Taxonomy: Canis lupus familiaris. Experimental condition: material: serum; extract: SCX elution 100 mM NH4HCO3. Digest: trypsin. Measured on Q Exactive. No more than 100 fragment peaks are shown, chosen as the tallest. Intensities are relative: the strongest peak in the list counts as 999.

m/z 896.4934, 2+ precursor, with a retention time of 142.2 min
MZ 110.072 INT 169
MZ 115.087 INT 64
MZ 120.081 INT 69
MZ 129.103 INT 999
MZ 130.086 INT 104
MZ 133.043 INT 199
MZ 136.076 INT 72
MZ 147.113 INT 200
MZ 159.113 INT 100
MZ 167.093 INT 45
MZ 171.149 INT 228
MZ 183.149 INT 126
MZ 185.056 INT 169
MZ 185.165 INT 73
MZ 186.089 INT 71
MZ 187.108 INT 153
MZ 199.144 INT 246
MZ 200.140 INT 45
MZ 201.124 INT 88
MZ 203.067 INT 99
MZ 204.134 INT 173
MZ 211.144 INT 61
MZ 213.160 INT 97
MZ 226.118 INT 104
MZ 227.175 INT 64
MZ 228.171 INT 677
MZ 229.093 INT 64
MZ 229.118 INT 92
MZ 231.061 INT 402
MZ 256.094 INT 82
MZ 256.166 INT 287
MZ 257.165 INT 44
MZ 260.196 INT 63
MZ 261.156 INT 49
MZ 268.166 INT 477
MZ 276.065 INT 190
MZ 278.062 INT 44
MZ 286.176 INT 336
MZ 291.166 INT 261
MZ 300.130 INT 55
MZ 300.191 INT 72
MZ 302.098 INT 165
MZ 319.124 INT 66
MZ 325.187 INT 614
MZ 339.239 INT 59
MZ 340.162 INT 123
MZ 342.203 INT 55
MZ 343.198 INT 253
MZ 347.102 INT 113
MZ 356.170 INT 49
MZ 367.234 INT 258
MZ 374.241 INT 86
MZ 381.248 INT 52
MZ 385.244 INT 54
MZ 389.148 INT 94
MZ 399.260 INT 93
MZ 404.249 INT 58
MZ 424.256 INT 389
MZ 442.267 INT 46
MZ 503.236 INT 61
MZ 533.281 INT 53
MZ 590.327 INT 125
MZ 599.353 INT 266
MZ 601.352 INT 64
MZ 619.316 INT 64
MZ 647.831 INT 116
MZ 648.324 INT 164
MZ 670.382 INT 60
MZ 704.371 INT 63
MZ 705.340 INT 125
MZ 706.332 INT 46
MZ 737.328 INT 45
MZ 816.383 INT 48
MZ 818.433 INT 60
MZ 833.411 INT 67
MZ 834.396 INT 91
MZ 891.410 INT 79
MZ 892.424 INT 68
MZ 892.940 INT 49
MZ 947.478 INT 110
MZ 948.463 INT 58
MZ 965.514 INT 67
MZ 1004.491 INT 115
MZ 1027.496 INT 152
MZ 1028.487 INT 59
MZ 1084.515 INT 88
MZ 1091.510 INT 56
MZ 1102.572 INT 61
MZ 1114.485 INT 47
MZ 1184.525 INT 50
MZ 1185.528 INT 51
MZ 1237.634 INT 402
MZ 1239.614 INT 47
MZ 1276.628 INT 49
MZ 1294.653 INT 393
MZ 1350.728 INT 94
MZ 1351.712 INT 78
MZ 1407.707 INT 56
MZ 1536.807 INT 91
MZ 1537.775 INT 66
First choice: VVSVLPIGH[Carbamidomethyl]QDWLSGK 0.70; alternatively [Carbamidomethyl]-VVSVLPIGHQDWLSGK 0.15
Peak identities (best match): 110.072 [immonium H], 129.103 [y1-H2O], 130.086 [y1-NH3], 147.113 [y1], 171.149 [a2], 187.108 [y2-NH3], 199.144 [b2], 204.134 [y2], 268.166 [b3-H2O], 286.176 [b3], 291.166 [y3], 300.191 [int. SVL], 367.234 [b4-H2O], 381.248 [int. LPIG], 385.244 [b4], 399.260 [int. VSVL], 404.249 [y4], 590.327 [y5], 647.831 [y11^2+], 704.371 [y12^2+], 816.383 [y7-NH3], 833.411 [y7], 1027.496 [y8], 1084.515 [y9], 1294.653 [y11]